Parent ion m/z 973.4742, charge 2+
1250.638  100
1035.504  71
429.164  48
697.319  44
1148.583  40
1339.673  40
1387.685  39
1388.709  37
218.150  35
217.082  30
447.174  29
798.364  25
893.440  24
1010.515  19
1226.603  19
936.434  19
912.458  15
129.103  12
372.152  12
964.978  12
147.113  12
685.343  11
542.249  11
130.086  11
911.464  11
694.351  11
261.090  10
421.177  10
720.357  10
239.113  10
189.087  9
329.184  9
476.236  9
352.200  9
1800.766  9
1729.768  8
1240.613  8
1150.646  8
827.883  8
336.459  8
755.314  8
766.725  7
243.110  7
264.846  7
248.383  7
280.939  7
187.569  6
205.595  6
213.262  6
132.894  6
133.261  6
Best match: SEETIHTIVSELMEEAK
Match confidence: confident, 99%
Modifications: none | Calculated monoisotopic mass: 1944.9350 Da | Matched intensity: 63% | Bond coverage: 11 of 16 | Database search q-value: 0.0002 | Neutral mass: 1944.934 Da | Stretches of unproven order: S1-E2, E3-T4, I5-H6, S10-E11
Fragment assignments:
1250.638  100 = ?
1035.504  71 = y9
429.164  48 = b4-H2O
697.319  44 = b6
1148.583  40 = y10
1339.673  40 = b12
1387.685  39 = ?
1388.709  37 = ?
218.150  35 = y2
217.082  30 = b2
447.174  29 = b4
798.364  25 = b7
893.440  24 = b8-H2O
1010.515  19 = b9
1226.603  19 = b11
936.434  19 = y8
912.458  15 = ?
129.103  12 = y1-H2O
372.152  12 = ?
964.978  12 = precursor-NH3^2
147.113  12 = y1
685.343  11 = y12-NH3^2
542.249  11 = b5-H2O
130.086  11 = y1-NH3
911.464  11 = b8
694.351  11 = ?
261.090  10 = internal ME
421.177  10 = ?
720.357  10 = y6
239.113  10 = internal HT
189.087  9 = a2
329.184  9 = y3-H2O
476.236  9 = y4
352.200  9 = internal TIH
1800.766  9 = ?
1729.768  8 = ?
1240.613  8 = ?
1150.646  8 = ?
827.883  8 = ?
336.459  8 = ?
755.314  8 = ?
766.725  7 = ?
243.110  7 = ?
264.846  7 = ?
248.383  7 = ?
280.939  7 = ?
187.569  6 = ?
205.595  6 = ?
213.262  6 = ?
132.894  6 = ?
133.261  6 = ?

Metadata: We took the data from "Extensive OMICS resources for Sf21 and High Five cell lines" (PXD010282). Species in the dataset: Spodoptera frugiperda and Trichoplusia ni. Sample conditions: strain: High Five; material: cells; extract: tryptic peptides, high pH reversed-phase prefractionated; method: MaxQuant Andromeda peak list, HCD FTMS. The proteins had been digested by trypsin. Multiply charged fragments may be listed at their singly charged m/z, since the data were charge-deconvoluted.